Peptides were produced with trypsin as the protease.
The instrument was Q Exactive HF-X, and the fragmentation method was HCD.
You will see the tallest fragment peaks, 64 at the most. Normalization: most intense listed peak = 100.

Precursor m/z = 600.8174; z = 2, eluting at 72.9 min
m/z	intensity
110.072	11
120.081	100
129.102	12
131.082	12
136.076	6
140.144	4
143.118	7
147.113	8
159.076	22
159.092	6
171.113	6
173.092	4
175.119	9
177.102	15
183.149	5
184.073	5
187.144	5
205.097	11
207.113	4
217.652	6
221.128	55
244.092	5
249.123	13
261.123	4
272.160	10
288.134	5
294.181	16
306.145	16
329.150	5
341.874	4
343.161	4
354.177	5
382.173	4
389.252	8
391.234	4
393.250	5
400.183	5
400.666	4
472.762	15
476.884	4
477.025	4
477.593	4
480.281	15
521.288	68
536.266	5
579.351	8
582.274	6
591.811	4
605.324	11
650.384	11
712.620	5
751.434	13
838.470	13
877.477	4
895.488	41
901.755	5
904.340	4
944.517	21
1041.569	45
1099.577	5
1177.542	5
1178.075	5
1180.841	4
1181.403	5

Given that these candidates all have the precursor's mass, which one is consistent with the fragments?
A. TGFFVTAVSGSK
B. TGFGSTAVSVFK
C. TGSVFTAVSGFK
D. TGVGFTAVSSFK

B = TGFGSTAVSVFK. Series b and y, matched ions: 5 for A, 12 for B, 4 for C and 4 for D.

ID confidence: very high, 99%
Matched peaks: F immonium (120.08), y9+ (895.49), b2+ (159.08), y2+ (294.18), b3+ (306.15), y4+ (480.28), y8+ (838.47), y7+ (751.43), y1-H2O+ (129.10), a2+ (131.08), y6+ (650.38), int. TAV (272.16), y5+ (579.35), y1+ (147.11), b3-H2O+ (288.13), y3+ (393.25), y11+ (1099.58), precursor-H2O++ (591.81), y9-H2O+ (877.48)